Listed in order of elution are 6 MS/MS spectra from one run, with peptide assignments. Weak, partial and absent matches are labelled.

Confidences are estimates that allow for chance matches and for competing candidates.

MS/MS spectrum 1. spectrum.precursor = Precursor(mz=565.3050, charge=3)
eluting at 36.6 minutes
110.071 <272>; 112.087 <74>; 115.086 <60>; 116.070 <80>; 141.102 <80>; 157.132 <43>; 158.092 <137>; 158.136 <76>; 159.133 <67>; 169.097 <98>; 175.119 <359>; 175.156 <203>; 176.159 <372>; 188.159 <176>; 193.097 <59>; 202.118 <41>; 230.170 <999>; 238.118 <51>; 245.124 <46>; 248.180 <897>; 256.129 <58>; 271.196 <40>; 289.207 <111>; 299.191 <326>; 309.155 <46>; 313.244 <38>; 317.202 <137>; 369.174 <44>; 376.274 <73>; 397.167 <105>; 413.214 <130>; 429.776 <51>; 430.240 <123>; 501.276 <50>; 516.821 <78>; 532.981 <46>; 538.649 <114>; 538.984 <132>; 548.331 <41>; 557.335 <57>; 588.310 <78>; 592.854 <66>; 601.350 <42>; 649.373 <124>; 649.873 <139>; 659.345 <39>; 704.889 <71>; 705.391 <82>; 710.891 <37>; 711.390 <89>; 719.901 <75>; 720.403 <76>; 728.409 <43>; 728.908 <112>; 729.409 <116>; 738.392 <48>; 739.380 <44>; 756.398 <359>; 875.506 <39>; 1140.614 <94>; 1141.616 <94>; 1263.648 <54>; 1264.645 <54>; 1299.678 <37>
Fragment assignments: {"y1+ +R": 175.119, "y4+ +PAS": 430.240, "y5+ +A": 501.276, "y6+ +S": 588.310, "y7+ +A": 659.345, "y8+ +P": 756.398, "y9++ +K(tmt)": 557.335, "y11++ +PS": 649.373, "b1+ +(tmt)-S(ph)": 397.167, "y1-NH3+": 158.092, "y2-NH3+": 245.124, "y4-NH3+": 413.214, "y8-H2O+": 738.392, "b7-H3PO4++": 548.331, "a1+": 369.174, "internal PAS-H2O": 238.118, "internal PAS": 256.129, "R-NH3 immonium": 112.087, "whole tag": 230.170, "y11++ iso1": 649.873}
Best match: (tmt)-S(ph)PSK(tmt)PASAPASR, probability 95%
Formula: C64[13C]8H123N18[15N]2O24P | Backbone bonds with an ion: 8 of 11 | Specificity: one end was not made by the enzyme

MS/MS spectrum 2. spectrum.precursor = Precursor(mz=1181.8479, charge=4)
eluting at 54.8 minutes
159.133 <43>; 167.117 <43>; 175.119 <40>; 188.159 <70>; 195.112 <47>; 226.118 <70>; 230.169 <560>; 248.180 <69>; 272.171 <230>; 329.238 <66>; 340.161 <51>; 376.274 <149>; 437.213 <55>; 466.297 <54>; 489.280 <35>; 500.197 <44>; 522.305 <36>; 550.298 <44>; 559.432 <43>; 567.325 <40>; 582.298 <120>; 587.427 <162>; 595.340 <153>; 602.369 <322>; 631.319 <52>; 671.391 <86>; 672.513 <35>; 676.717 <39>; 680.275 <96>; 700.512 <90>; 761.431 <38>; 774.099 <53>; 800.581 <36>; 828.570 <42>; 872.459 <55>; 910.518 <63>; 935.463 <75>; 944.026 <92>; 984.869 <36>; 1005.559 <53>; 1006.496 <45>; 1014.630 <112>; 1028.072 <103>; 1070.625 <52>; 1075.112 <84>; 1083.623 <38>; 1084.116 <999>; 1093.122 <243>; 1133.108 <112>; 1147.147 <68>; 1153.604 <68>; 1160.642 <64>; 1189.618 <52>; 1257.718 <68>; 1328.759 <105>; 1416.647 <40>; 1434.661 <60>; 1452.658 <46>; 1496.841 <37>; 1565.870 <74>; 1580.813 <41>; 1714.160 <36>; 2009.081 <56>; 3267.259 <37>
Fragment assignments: {"y1+ +R": 175.119, "y2+ +P": 272.171, "y6+": 680.275, "b1+ +(tmt)-V": 329.238, "b2+ +H": 466.297, "b3+ +E": 595.340, "b8+": 1189.618, "b13++": 944.026, "b15++ +PA": 1028.072, "b18++ +PPA": 1160.642, "b18+++": 774.099, "y6-H3PO4+": 582.298, "y9-H3PO4+": 935.463, "y10-H3PO4+": 1006.496, "y14-H3PO4+": 1434.661, "internal PQN": 340.161, "internal PPQN": 437.213, "internal PESDA": 500.197, "internal PPQNL": 550.298, "internal PPPPQN": 631.319, "whole tag": 230.169}
Best match: (tmt)-VHEPPREDAAPTK(tmt)PAPPAPPPPQNLQPESDAPQQPGSS(ph)PR via the M+1 peak, probability 75%; (tmt)-VHEPPREDAAPTK(tmt)PAPPAPPPPQNLQPESDAPQQPGS(ph)SPR via the M+1 peak, probability 10%
The peaks do not settle the modification site.

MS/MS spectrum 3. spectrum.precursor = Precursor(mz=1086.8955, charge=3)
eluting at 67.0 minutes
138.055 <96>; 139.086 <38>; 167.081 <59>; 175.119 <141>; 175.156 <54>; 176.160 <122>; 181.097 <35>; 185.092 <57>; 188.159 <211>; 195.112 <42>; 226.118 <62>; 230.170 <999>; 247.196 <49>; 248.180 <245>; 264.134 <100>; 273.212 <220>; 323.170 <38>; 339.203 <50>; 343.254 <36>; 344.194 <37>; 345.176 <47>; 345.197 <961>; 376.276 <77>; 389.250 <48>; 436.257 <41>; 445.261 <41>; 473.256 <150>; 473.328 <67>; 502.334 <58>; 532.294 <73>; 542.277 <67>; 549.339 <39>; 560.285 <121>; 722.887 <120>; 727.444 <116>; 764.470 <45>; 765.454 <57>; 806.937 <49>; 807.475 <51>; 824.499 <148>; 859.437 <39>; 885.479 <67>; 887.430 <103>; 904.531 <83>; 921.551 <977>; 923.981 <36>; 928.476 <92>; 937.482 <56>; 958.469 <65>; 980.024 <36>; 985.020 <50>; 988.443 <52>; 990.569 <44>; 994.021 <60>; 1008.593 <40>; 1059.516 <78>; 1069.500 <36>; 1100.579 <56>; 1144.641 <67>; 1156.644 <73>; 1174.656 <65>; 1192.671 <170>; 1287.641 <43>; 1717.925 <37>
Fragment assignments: {"y1+ +R": 175.119, "y3+ +LT": 389.250, "y4+ +L": 502.334, "y6+ +PQ": 727.444, "y7+ +P": 824.499, "y8+ +P": 921.551, "y9+ +S": 1008.593, "y11+ +PS": 1192.671, "y16++": 859.437, "b1+ +(tmt)-N(deam)": 345.197, "b2+ +Q": 473.256, "b3+ +S": 560.285, "b6+ +PTE": 887.430, "b7+ +A": 958.469, "b9++ +EK(tmt)": 722.887, "b11++ +PA": 806.937, "y7-NH3+": 807.475, "y8-NH3+": 904.531, "y9-H2O+": 990.569, "y11-H2O+": 1174.656, "b3-H2O+": 542.277, "b8-H2O+": 1069.500, "b14-H3PO4++": 928.476, "b15-H3PO4++": 985.020, "a2+": 445.261, "a3+": 532.294, "internal SP-H2O": 167.081, "internal SP": 185.092, "internal PP": 195.112, "internal PQ": 226.118, "internal PPQ": 323.170, "internal PQL": 339.203, "internal PPQL": 436.257, "internal PPQLL": 549.339, "whole tag": 230.170}
Best match: (tmt)-N(deam)QSPTEAEK(tmt)PAS(ph)SSLPSSPPPQLLTR, probability 90%
Formula: C132[13C]8H231N34[15N]2O50P | Backbone bonds with an ion: 16 of 25

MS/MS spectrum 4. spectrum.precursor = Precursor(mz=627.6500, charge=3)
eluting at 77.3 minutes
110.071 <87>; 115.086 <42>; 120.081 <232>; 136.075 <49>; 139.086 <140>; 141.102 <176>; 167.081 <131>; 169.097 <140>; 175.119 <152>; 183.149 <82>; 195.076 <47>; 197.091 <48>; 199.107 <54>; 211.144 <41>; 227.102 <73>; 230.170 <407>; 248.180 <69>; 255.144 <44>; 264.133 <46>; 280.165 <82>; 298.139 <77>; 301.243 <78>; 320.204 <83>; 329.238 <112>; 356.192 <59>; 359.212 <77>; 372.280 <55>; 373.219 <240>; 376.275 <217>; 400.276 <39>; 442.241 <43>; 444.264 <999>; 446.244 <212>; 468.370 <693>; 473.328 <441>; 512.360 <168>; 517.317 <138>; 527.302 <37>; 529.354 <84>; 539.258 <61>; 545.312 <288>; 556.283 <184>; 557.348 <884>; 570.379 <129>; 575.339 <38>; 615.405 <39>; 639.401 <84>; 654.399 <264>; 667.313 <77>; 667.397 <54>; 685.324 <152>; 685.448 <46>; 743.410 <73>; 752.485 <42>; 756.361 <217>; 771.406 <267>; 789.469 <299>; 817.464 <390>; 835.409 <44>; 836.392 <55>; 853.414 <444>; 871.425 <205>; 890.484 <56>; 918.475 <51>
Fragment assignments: {"y1+ +R": 175.119, "y3+ +PT": 373.219, "b1+ +(tmt)-V": 329.238, "b2+ +D": 444.264, "b3+ +L": 557.348, "b4+ +P": 654.399, "b5+ +Y": 817.464, "y3-NH3+": 356.192, "y4-H3PO4+": 442.241, "y5-H3PO4+": 556.283, "y6-H3PO4+": 685.324, "y7-H3PO4+": 756.361, "y8-H3PO4+": 853.414, "a1+": 301.243, "a3+": 529.354, "a5+": 789.469, "internal PA-CO": 141.102, "internal PA": 169.097, "internal LP-CO": 183.149, "internal PT": 199.107, "internal LP": 211.144, "internal PAE": 298.139, "Y immonium": 136.075, "whole tag": 230.170}
Best match: (tmt)-VDLPYIPAENS(ph)PTR, probability 99%
Formula: C78[13C]4H131N19[15N]O28P | Backbone bonds with an ion: 7 of 13 | Specificity: one end was not made by the enzyme

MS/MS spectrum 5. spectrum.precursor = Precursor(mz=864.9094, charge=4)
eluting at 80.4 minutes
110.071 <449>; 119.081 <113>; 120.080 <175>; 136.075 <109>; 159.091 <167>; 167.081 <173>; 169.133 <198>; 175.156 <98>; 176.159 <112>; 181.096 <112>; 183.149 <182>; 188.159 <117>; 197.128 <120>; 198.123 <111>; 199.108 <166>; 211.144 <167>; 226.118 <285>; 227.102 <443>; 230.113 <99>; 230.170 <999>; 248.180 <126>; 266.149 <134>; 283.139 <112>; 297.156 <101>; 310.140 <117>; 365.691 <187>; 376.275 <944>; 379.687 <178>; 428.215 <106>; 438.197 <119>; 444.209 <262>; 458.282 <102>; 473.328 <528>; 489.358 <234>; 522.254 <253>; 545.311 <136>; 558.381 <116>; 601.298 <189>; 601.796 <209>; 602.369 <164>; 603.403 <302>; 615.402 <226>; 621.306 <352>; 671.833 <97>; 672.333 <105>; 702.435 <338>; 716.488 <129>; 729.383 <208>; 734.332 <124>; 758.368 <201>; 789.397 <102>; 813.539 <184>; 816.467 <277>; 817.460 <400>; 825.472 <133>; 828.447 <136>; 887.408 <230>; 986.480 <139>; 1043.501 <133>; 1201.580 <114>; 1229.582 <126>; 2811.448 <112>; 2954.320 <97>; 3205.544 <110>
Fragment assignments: {"y1+ +K(tmt)": 376.275, "y2+ +L": 489.358, "b3+ +(tmt)-FED": 621.306, "b4+ +H": 758.368, "b4++": 379.687, "b5+ +E": 887.408, "b5++": 444.209, "b6+ +V": 986.480, "b7+ +G": 1043.501, "b7++": 522.254, "b8+ +W": 1229.582, "b9++ +L": 671.833, "y3-H3PO4+": 558.381, "y4-H3PO4+": 615.402, "y5-H3PO4+": 702.435, "y6-H3PO4+": 817.460, "a8+": 1201.580, "internal PQG": 283.139, "H immonium": 110.071, "F immonium": 120.080, "W immonium": 159.091, "whole tag": 230.170, "b9++ iso1": 672.333}
Best match: (tmt)-FEDHEVGWLPETQPQGSM(ox)NLDSGS(ph)LK(tmt) via the M+1 peak, probability 95%
Formula: C142[13C]8H230N35[15N]2O52PS | Backbone bonds with an ion: 9 of 25

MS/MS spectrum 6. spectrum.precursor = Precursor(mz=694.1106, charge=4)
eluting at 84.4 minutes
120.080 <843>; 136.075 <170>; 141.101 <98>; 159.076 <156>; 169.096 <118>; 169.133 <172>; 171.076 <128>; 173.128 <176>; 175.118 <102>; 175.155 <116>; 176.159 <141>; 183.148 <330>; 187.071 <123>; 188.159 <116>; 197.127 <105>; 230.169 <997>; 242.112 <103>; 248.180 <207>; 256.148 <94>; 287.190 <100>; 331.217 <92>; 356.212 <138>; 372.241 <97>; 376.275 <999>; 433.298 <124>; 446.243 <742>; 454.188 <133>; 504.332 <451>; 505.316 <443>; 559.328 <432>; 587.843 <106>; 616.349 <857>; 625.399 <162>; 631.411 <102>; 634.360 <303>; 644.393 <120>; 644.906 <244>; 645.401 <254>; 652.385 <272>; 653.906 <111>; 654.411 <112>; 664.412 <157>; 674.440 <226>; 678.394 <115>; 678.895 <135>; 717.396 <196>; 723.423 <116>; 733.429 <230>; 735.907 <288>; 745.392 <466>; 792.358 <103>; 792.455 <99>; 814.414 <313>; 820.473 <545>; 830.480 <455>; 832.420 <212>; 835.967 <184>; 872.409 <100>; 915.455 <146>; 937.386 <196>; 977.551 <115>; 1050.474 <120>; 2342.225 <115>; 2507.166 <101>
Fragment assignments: {"y1+ +K(tmt)": 376.275, "y2+ +Q": 504.332, "y4+ +GI": 674.440, "b1+ +(tmt)-T": 331.217, "b2+ +D": 446.243, "b3+ +L": 559.328, "b4+ +G": 616.349, "b5+ +E": 745.392, "b6+ +S": 832.420, "y10-H3PO4++": 678.394, "y11-H3PO4++": 735.907, "y12-H3PO4++": 792.455, "y13-H3PO4++": 835.967, "b6-H2O+": 814.414, "b7-H2O+": 915.455, "a5+": 717.396, "whole tag": 230.169, "y10-H3PO4++ iso1": 678.895}
Best match: (tmt)-TDLGESTASLDS(ph)IVRDEGIQK(tmt) via the M+1 peak, probability 99%
Formula: C108[13C]8H197N28[15N]2O45P | Backbone bonds with an ion: 9 of 20

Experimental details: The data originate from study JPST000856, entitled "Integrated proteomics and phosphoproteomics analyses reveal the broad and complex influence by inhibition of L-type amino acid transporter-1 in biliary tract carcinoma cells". The analysed material came from Homo sapiens. The sample: strain: KKU-100; material: biliary tract cancer cells; extract: IMAC phosphopeptide enrichment. The sample was digested using trypsin. The spectra were recorded on Q Exactive.